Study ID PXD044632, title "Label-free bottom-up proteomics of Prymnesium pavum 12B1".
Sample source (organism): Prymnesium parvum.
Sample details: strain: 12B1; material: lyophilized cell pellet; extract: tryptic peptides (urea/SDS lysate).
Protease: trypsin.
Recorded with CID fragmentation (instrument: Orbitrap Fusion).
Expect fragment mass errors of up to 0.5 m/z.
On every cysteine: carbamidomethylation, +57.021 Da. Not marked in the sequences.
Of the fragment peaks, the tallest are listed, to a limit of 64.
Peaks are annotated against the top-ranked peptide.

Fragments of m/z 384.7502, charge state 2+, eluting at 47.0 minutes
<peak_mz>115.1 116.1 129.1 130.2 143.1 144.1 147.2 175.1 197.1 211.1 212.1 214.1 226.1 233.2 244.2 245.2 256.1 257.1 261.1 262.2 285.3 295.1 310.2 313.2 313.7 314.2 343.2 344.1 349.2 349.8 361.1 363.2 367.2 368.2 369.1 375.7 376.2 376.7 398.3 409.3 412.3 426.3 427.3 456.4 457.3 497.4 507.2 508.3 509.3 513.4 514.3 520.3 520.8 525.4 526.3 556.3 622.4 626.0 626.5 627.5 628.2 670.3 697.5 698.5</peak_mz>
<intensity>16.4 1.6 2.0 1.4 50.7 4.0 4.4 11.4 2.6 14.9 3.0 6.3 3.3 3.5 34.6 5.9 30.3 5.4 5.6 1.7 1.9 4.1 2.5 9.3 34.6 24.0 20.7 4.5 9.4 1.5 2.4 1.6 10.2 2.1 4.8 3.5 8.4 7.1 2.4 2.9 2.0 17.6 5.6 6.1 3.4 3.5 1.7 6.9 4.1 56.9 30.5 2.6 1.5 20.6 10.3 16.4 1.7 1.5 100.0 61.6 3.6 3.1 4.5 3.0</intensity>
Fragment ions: y1 +K (147.2) | y2 +P (244.2) | y3 +V (343.2) | y4 +I (456.4) | y5 +G (513.4) | y6 +L (626.5) | y6^2 (313.7) | y7 +A (697.5) | y7^2 (349.2) | b2 +AA (143.1) | b3 +L (256.1) | b4 +G (313.2) | b5 +I (426.3) | b6 +V (525.4) | b7 +P (622.4) | y1-H2O (129.1) | y2-H2O (226.1) | b4-H2O (295.1) | a2 (115.1) | a5 (398.3) | b5 13C (427.3)
Top candidate: AALGIVPK - 0.99
PTMs: none; Formula: C36H65N9O9; Error: -6.1 ppm; Explained intensity: 59%; Bonds covered: 7 of 7; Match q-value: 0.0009; Source protein: Aconitate hydratase B (AB1Y20_016560, A0AB34IB11); Observed mass: 767.486 Da; Residues the ladder does not order: none